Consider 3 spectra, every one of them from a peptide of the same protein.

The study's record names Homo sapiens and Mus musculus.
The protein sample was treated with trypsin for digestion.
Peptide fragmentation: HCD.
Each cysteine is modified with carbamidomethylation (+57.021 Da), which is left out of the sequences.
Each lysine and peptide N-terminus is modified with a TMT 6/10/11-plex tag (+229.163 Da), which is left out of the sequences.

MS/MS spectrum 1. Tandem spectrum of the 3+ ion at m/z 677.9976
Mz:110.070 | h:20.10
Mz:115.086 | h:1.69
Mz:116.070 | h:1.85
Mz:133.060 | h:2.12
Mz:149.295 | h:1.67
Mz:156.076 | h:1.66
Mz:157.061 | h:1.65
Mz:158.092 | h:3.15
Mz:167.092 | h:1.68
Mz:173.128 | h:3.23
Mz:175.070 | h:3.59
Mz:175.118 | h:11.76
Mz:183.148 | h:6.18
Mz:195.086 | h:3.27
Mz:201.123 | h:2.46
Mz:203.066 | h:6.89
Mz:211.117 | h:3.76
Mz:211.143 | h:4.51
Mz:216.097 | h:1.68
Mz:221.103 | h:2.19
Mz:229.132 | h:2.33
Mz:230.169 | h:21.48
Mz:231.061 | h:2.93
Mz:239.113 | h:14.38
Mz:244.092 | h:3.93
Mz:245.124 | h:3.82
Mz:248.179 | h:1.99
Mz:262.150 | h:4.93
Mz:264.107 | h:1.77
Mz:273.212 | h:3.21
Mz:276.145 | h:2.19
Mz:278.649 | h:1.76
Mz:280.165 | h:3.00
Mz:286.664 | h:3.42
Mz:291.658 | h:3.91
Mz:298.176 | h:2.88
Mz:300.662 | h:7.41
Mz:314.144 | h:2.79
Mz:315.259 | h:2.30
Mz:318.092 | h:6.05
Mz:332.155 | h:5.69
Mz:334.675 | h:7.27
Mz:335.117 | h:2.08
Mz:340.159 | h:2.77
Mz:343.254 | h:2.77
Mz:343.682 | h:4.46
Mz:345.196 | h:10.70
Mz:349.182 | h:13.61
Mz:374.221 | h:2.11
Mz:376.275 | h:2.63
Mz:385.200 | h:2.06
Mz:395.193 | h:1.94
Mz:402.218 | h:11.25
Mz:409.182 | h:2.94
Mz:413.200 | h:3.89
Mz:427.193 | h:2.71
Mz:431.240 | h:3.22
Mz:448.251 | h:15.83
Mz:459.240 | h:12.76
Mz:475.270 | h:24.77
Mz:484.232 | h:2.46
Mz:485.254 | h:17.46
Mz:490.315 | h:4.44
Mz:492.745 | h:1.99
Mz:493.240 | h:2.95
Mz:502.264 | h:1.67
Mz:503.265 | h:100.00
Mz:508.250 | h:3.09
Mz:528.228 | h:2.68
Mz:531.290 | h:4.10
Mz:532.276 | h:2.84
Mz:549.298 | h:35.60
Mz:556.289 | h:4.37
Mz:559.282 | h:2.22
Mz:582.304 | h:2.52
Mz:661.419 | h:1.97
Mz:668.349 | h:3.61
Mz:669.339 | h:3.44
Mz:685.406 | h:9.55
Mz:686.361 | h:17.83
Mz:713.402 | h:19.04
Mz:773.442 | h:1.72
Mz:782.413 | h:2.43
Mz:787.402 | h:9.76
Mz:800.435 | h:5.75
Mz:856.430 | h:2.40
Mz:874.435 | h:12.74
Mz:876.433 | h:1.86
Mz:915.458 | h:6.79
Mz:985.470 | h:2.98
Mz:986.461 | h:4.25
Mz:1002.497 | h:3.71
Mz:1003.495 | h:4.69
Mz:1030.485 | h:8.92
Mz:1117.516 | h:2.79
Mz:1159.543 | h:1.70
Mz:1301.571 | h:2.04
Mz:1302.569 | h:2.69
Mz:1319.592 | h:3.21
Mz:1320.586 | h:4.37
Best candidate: DGTPLSDDQSTHTVSSR
Posterior probability: 99%
Fragment assignments:
503.27	b3+
549.30	y5+
475.27	a3+
230.17	intact tag
110.07	H immonium
713.40	b5+
686.36	y6+
485.25	b3-H2O+
448.25	y4+
239.11	int TH
349.18	y3+
874.44	y8+
175.12	y1+
402.22	b2+
345.20	b1+
787.40	y7+
685.41	a5+
1030.49	b8+
334.68	y6-H2O++
203.07	int SD
915.46	b7+
183.15	int PL-CO
318.09	int SDD
800.44	b6+
332.16	y3-NH3+
262.15	y2+
1003.50	y9+ 13C
211.14	int PL
343.68	y6++
1320.59	y12+ 13C
531.29	y5-H2O+
244.09	int DQ
413.20	int PLSD
245.12	y2-NH3+
211.12	int TH-CO
1002.50	y9+
668.35	y6-H2O+
175.07	int SS
669.34	y6-NH3+
173.13	int LS-CO
1319.59	y12+
158.09	y1-NH3+
280.17	int PLS-H2O
985.47	y9-NH3+
493.24	y9-NH3++
231.06	int DD
298.18	int PLS
532.28	y5-NH3+
1117.52	y10+
340.16	int THT
427.19	int STHT
1302.57	y12-NH3+
528.23	int PLSDD
582.30	b4-H2O+
201.12	int LS
782.41	b6-H2O+
856.43	y8-H2O+
221.10	int TH-H2O
374.22	a2+
385.20	y7-H2O++
1301.57	y12-H2O+
492.75	y9-H2O++
216.10	int QS
157.06	int SS-H2O

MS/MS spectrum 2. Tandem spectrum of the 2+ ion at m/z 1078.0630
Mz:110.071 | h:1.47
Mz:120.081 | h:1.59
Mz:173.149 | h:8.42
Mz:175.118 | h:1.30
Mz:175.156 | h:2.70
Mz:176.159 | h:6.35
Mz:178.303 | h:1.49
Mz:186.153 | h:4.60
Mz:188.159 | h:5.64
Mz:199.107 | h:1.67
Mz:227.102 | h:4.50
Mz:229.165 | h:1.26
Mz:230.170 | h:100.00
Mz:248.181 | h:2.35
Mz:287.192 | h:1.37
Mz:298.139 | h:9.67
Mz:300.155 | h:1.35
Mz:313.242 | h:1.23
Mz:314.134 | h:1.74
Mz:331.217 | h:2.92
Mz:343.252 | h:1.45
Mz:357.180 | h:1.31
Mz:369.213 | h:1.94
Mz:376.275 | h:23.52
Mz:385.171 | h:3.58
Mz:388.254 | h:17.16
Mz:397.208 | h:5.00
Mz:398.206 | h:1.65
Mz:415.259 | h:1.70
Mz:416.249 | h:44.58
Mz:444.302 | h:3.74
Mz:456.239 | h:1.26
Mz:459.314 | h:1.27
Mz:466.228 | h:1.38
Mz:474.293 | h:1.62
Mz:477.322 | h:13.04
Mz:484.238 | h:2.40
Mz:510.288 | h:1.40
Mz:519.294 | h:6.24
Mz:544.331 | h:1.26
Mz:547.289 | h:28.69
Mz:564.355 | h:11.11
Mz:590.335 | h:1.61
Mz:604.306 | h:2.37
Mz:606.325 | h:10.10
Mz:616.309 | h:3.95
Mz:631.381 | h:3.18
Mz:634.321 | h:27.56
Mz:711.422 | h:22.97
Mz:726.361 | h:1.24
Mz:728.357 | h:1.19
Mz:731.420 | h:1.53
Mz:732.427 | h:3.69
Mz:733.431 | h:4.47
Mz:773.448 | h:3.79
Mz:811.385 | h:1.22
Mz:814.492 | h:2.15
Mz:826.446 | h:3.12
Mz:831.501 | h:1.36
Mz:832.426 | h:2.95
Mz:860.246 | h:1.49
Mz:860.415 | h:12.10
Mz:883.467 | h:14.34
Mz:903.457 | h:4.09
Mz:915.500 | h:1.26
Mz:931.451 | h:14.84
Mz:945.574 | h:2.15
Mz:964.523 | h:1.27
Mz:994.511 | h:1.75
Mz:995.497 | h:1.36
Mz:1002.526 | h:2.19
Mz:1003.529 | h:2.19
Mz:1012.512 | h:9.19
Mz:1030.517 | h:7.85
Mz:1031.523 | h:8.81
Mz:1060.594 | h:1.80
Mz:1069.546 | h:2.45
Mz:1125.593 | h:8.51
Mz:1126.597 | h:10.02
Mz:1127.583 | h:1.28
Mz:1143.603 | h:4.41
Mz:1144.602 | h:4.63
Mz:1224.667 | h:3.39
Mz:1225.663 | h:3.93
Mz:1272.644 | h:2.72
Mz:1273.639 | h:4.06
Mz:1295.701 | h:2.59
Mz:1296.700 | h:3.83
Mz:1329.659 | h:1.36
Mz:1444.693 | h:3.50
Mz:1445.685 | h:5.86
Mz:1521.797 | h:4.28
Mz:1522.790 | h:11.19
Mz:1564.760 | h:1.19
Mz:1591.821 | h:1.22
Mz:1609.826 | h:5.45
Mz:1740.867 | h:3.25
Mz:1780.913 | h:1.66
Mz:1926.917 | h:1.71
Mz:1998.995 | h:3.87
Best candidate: WMSPEAVLEGDFSTK
Posterior probability: 99%
Fragment assignments:
230.17	intact tag
416.25	b1+
547.29	b2+
634.32	b3+
376.28	y1+
711.42	y4+
388.25	a1+
931.45	b6+
883.47	y6+
477.32	y2+
860.42	b5+
564.36	y3+
606.33	a3+
1126.60	y8+ 13C
298.14	int PEA
1012.51	y7+
1031.52	b7+ 13C
1125.59	y8+
1030.52	b7+
519.29	a2+
1445.69	b11+ 13C
397.21	int PEAV
1144.60	b8+ 13C
227.10	int PE
1143.60	b8+
1521.80	y12+
903.46	a6+
1273.64	b9+ 13C
616.31	b3-H2O+
1225.66	y9+ 13C
1296.70	y10+ 13C
385.17	int SPEA
1444.69	b11+
1224.67	y9+
826.45	y5+
832.43	a5+
1272.64	b9+
1295.70	y10+
1069.55	precursor-NH3++
1002.53	a7+
1003.53	a7+ 13C
994.51	y7-H2O+
314.13	int SPE
199.11	int PE-CO
120.08	F immonium
510.29	int PEAVL
1329.66	b10+
300.16	int EAV
459.31	y2-H2O+

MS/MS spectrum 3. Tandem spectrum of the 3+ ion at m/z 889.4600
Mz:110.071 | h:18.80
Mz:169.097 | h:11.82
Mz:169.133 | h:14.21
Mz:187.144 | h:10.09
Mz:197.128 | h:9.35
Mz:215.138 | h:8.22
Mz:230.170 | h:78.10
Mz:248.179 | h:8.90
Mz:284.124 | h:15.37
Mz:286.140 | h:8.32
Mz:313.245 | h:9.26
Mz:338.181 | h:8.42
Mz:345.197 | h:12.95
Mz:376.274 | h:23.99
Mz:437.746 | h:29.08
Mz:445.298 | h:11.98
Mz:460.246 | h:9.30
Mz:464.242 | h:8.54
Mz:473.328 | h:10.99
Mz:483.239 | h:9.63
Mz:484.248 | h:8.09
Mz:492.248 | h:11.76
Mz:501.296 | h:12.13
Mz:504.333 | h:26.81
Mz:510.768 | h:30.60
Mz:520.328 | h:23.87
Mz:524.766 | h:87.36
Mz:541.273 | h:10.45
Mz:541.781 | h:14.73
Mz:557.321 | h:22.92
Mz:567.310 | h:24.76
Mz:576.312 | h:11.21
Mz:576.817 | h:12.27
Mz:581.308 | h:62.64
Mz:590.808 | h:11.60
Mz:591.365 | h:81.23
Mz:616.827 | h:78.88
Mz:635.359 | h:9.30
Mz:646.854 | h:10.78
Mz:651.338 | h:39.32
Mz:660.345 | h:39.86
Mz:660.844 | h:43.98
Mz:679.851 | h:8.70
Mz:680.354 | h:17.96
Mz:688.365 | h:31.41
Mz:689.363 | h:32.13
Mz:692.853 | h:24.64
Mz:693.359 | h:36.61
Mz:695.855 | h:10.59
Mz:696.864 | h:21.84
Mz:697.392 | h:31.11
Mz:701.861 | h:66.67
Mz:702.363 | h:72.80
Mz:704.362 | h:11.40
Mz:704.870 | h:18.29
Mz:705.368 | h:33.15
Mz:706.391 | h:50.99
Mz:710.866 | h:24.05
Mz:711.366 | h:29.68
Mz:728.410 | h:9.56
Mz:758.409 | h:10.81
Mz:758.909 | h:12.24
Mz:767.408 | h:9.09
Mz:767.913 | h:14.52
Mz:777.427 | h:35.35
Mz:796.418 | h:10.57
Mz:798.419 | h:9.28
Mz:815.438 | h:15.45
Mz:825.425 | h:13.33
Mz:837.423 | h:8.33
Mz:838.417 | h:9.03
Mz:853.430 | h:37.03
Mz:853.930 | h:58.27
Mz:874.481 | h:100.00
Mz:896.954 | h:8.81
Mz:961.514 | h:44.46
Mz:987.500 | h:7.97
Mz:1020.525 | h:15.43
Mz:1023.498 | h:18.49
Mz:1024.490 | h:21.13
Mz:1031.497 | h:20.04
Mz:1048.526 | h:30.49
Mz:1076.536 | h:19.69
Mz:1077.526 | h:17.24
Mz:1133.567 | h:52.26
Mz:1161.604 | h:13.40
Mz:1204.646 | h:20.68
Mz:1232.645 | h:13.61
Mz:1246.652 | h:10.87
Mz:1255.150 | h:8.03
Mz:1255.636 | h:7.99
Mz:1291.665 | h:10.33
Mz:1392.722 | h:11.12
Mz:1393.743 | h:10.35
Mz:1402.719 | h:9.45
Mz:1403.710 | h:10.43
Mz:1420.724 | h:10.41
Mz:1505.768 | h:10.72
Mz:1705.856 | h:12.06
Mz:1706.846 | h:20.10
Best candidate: DRPSFSEIASTLGDSPADSKQ
Posterior probability: 99%
Fragment assignments:
874.48	y6+
524.77	b7++
591.37	y3+
616.83	b9++
230.17	intact tag
702.36	b11-H2O++ 13C
701.86	b11-H2O++
581.31	b8++
853.93	b14++ 13C
1133.57	y9+
706.39	y4+
961.51	y7+
660.84	b10++ 13C
660.35	b10++
651.34	b10-H2O++
853.43	b14++
777.43	y5+
689.36	y4-NH3+
1048.53	b7+
711.37	b11++ 13C
437.75	y6++
504.33	y2+
710.87	b11++
1204.65	a9+
1706.85	b14+ 13C
1031.50	b7-NH3+
1076.54	y8+
1020.53	a7+
284.12	int PAD
767.91	b12++ 13C
1232.65	b9+
1161.60	b8+
345.20	b1+
758.91	b12-H2O++ 13C
501.30	b2+
1705.86	b14+
445.30	int SK
169.10	int PA
1392.72	a11+
1246.65	y10+
758.41	b12-H2O++
1505.77	y13+
1403.71	b11-NH3+
1420.72	b11+
187.14	int TL-CO
728.41	int PADSK
1402.72	b11-H2O+
197.13	int TL-H2O
460.25	b6++
767.41	b12++
896.95	b15++
286.14	int LGD
215.14	int TL

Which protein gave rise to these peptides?
Inactive tyrosine-protein kinase 7 (Ptk7, Q8BKG3, Mus musculus).

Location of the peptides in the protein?
DGTPLSDDQSTHTVSSR (157-173), WMSPEAVLEGDFSTK (964-978), DRPSFSEIASTLGDSPADSKQ (1042-1062).

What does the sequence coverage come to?
The coverage comes to 53 of 1062 residues, or 5%.